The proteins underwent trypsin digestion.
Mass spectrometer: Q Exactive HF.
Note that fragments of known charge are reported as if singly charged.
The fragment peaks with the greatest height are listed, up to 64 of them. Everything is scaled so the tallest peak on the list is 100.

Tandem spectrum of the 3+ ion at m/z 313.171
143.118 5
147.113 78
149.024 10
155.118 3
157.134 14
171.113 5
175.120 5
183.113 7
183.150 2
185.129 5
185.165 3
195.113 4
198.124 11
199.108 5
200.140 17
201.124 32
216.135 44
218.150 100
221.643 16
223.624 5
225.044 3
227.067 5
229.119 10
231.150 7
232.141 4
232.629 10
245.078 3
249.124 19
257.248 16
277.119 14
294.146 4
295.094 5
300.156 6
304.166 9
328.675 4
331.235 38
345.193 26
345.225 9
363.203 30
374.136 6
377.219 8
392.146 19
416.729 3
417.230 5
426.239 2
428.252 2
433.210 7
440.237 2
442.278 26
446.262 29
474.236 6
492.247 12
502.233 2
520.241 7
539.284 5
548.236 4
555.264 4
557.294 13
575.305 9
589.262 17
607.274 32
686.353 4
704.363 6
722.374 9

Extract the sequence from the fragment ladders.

The precursor ion at m/z 313.171 carries charge 3+, so its neutral mass is 936.491 Da.

y ions read from the C-terminal end; the starting point is water plus a proton (19.018):
y1 147.113: +128.095 = K
y2 218.150: +71.037 = A
y3 331.235: +113.085 = L/I
y4 446.262: +115.027 = D
y5 575.305: +129.043 = E
y6 722.374: +147.069 = F
Gap from the last y ion to MH+: 215.12 = tentatively K + S, order unknown

b series (read from the N-terminus; start 1.007, a proton):
b2 216.135: +215.128 = tentatively K + S, order unknown
b3 363.203: +147.068 = F
b4 492.247: +129.044 = E
b5 607.274: +115.027 = D
Gap from the last b ion to MH+ - H2O: 312.21 = maybe R + R

From these steps alone: <gap 215.128>FEDLAK. Leu and Ile weigh the same, so both are written L.

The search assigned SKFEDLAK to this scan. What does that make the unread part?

215.128 = SK (calculated 215.127)
The peptide's calculated mass is 936.492 Da.

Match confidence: 99%
Peak labels:
147.113 → y1
157.134 → int(LA-CO)
185.129 → int(LA)
198.124 → b2-H2O
199.108 → b2-NH3
200.140 → y2-H2O
201.124 → y2-NH3
216.135 → b2
218.150 → y2
227.067 → int(ED-H2O)
229.119 → int(DL)
245.078 → int(ED)
249.124 → int(FE-CO)
277.119 → int(FE)
300.156 → int(DLA)
331.235 → y3
345.193 → b3-H2O
363.203 → b3
374.136 → int(FED-H2O)
392.146 → int(FED)
416.729 → y7-H2O^2
428.252 → y4-H2O
446.262 → y4
474.236 → b4-H2O
492.247 → b4
520.241 → int(KFED)
557.294 → y5-H2O
575.305 → y5
589.262 → b5-H2O
607.274 → b5
704.363 → y6-H2O
722.374 → y6